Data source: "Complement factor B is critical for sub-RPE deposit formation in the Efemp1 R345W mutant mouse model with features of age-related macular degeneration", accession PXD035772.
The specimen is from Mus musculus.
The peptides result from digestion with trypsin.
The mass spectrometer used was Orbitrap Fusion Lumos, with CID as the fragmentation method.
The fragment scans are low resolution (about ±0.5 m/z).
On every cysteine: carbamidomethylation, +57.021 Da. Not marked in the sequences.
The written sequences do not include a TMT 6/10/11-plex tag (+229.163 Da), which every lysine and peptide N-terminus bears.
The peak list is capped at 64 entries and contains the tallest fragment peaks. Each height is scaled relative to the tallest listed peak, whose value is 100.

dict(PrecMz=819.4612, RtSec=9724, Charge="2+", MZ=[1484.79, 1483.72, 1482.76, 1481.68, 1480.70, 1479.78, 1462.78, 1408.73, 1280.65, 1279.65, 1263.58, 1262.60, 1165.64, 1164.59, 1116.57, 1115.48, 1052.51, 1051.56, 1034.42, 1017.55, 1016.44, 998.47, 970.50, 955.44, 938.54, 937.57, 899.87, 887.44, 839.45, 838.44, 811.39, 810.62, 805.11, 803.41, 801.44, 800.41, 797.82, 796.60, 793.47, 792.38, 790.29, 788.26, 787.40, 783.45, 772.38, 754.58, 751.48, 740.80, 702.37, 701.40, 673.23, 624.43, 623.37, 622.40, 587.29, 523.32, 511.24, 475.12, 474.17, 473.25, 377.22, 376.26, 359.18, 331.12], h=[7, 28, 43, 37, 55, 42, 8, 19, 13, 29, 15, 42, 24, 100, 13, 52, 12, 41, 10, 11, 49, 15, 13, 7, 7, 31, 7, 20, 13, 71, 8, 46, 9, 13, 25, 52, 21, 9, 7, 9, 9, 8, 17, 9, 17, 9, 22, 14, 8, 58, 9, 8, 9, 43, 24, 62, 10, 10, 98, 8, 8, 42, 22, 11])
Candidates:
1) EDLNVSEVFK - 0.99
PTMs: only the fixed ones
Theoretical neutral mass: 1636.9078 Da
Precursor mass error: +0.0 ppm
Bond coverage: 9 of 9
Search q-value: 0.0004
Order not fixed by the main ion series: none
Assignments:
331.12 → a1
359.18 → b1
376.26 → y1
377.22 → y1 13C
474.17 → b2
475.12 → b2 13C
523.32 → y2
587.29 → b3
622.40 → y3
623.37 → y3 13C
701.40 → b4
702.37 → b4 13C
751.48 → y4
772.38 → a5
783.45 → b5-17
800.41 → b5
801.44 → b5 13C
810.62 → precursor-18(2+)
838.44 → y5
839.45 → y5 13C
887.44 → b6
937.57 → y6
938.54 → y6 13C
998.47 → b7-18
1016.44 → b7
1017.55 → b7 13C
1051.56 → y7
1052.51 → y7 13C
1115.48 → b8
1116.57 → b8 13C
1164.59 → y8
1165.64 → y8 13C
1262.60 → b9
1263.58 → b9 13C
1279.65 → y9
1280.65 → y9 13C